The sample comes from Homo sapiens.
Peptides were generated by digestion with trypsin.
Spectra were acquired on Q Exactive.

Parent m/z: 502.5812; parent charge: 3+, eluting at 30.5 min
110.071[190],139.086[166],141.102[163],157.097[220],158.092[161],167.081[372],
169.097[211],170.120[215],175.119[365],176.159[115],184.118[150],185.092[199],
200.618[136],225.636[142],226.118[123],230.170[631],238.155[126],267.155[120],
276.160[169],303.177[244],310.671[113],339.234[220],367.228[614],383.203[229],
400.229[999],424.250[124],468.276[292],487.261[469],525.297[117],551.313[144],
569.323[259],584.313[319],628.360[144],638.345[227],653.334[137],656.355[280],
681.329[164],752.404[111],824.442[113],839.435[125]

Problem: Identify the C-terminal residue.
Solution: Arginine, i.e. R.

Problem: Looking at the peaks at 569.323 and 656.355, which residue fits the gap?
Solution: For a gap of 87.032, the match is serine (S), with residue mass 87.032.

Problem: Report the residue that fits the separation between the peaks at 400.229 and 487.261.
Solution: The separation is 87.032, consistent with serine (S) at residue mass 87.032.

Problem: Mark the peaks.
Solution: immonium H (110.071) | int PA-CO (141.102) | int PS-CO (157.097) | y1-NH3 (158.092) | int PS-H2O (167.081) | int PA (169.097) | y1 (175.119) | b1^2+ (184.118) | int PS (185.092) | y4^2+ (200.618) | b2-H2O^2+ (225.636) | int PAG (226.118) | cleaved tag (230.170) | b3-H2O^2+ (276.160) | y3 (303.177) | a1 (339.234) | b1 (367.228) | y4-NH3 (383.203) | y4 (400.229) | b2 (468.276) | y5 (487.261) | b3-H2O (551.313) | b3 (569.323) | y6 (584.313) | a4 (628.360) | b4-H2O (638.345) | y7-H3PO4 (653.334) | b4 (656.355) | y8-H3PO4 (752.404) | b6-H3PO4 (824.442) | y9-H3PO4 (839.435)

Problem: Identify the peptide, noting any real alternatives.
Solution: [TMT6plex]-HTTSVS[Phospho]PSPAGR (prob. 0.98)

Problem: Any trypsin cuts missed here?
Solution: Missed sites: 0.

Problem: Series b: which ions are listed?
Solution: b1, b2, b3 and b4.